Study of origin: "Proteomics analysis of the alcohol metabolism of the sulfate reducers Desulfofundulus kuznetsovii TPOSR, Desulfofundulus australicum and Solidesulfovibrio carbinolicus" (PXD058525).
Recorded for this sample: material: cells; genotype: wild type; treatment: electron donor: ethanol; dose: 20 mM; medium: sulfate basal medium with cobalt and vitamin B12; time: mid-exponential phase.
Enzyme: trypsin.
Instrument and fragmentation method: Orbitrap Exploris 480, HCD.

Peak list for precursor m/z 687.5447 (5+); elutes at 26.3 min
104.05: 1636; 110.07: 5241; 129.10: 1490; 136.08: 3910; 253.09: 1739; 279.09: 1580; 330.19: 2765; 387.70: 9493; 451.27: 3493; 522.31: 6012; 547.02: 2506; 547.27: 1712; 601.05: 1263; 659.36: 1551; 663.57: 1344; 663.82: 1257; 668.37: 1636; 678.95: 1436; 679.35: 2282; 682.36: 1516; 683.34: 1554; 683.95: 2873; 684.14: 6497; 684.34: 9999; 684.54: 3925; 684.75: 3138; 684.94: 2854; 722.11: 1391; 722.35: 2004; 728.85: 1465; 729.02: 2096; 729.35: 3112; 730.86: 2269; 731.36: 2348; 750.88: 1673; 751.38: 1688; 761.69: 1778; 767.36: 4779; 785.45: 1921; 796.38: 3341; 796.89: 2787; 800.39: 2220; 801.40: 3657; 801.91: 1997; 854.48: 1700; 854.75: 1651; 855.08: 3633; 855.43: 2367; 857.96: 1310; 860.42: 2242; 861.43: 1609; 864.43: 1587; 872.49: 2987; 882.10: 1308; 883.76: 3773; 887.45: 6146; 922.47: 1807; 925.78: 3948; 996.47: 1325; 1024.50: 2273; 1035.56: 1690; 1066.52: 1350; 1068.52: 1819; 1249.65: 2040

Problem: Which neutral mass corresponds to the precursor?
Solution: Multiplying (m/z − 1.00728) by 5 gives a neutral mass of 3432.687 Da.

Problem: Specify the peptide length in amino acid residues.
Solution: Peptide length = 29 residues.

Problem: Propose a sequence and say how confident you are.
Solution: VRTELSVSYVDHNTLQMGFRNPDDHAYLR, 99%

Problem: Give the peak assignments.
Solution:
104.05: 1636 [imm. M]; 110.07: 5241 [imm. H]; 129.10: 1490 [?]; 136.08: 3910 [imm. Y]; 253.09: 1739 [int DH]; 279.09: 1580 [?]; 330.19: 2765 [y5++]; 387.70: 9493 [y6++]; 451.27: 3493 [y3+]; 522.31: 6012 [y4+]; 547.02: 2506 [?]; 547.27: 1712 [?]; 601.05: 1263 [?]; 659.36: 1551 [y5+]; 663.57: 1344 [?]; 663.82: 1257 [?]; 668.37: 1636 [b6-H2O+]; 678.95: 1436 [?]; 679.35: 2282 [?]; 682.36: 1516 [?]; 683.34: 1554 [y17+++]; 683.95: 2873 [parent-H2O^5]; 684.14: 6497 [parent-NH3^5]; 684.34: 9999 [parent-NH3^5 M+1]; 684.54: 3925 [parent-NH3^5 M+2]; 684.75: 3138 [?]; 684.94: 2854 [?]; 722.11: 1391 [?]; 722.35: 2004 [y12-NH3++]; 728.85: 1465 [?]; 729.02: 2096 [y18+++]; 729.35: 3112 [y18+++ M+1]; 730.86: 2269 [y12++]; 731.36: 2348 [y12++ M+1]; 750.88: 1673 [b13++]; 751.38: 1688 [b13++ M+1]; 761.69: 1778 [?]; 767.36: 4779 [y19+++]; 785.45: 1921 [b7+]; 796.38: 3341 [y13++]; 796.89: 2787 [?]; 800.39: 2220 [y20+++]; 801.40: 3657 [b14++]; 801.91: 1997 [?]; 854.48: 1700 [b8-H2O+]; 854.75: 1651 [y21+++]; 855.08: 3633 [y21+++ M+1]; 855.43: 2367 [?]; 857.96: 1310 [b15++]; 860.42: 2242 [y14++]; 861.43: 1609 [?]; 864.43: 1587 [?]; 872.49: 2987 [b8+]; 882.10: 1308 [?]; 883.76: 3773 [y22+++]; 887.45: 6146 [b23+++]; 922.47: 1807 [?]; 925.78: 3948 [b24+++]; 996.47: 1325 [?]; 1024.50: 2273 [y17++]; 1035.56: 1690 [b9+]; 1066.52: 1350 [?]; 1068.52: 1819 [?]; 1249.65: 2040 [b11+]

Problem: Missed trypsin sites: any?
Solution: Missed cleavage count: 2; located after R2 and R20.